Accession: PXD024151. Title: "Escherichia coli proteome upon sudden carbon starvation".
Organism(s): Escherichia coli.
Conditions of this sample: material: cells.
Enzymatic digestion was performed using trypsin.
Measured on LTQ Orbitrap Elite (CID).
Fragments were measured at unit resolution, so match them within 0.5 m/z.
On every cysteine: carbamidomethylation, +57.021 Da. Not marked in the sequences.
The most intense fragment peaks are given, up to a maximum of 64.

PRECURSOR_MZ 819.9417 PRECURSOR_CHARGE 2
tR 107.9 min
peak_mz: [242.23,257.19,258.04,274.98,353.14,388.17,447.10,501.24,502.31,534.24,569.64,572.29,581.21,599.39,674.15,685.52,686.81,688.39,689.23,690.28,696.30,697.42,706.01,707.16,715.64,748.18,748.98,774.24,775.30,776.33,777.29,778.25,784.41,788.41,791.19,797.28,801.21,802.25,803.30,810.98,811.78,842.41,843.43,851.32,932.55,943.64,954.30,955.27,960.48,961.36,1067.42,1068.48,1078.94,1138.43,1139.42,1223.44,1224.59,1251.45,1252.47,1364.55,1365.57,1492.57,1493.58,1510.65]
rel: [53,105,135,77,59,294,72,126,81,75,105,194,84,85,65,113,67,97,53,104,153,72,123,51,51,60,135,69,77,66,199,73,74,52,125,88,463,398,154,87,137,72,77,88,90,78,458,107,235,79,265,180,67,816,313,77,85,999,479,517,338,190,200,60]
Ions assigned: y2 +QK 274.98; y3 +L 388.17; y4 +I 501.24; y5 +A 572.29; y6 +L 685.52; b5 581.21; b6 +D 696.30; b8 +EE 954.30; b9 +L 1067.42; b9^2 534.24; b10 +A 1138.43; b10^2 569.64; b11 +I 1251.45; b12 +L 1364.55; b13 +Q 1492.57; y2-17 258.04; y13-17 1510.65; a7 797.28; a11 1223.44; prec-18^2 810.98; b6 13C 697.42; b8 13C 955.27; b9 13C 1068.48; b10 13C 1139.42; b11 13C 1252.47; b12 13C 1365.57; b13 13C 1493.58
Putative peptide: (pyro)-QLAERDEELAILQK
Reliability: almost certain, 99%
Competing matches: n/a
Calculated mass: 1637.8625 Da; Matched intensity: 62%; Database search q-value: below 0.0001; From protein: Transposase InsE for insertion sequence IS3A (insE1, P0CF66); Protein positions: 76-89; Protein's organism: Escherichia coli; Measured neutral mass: 1637.869 Da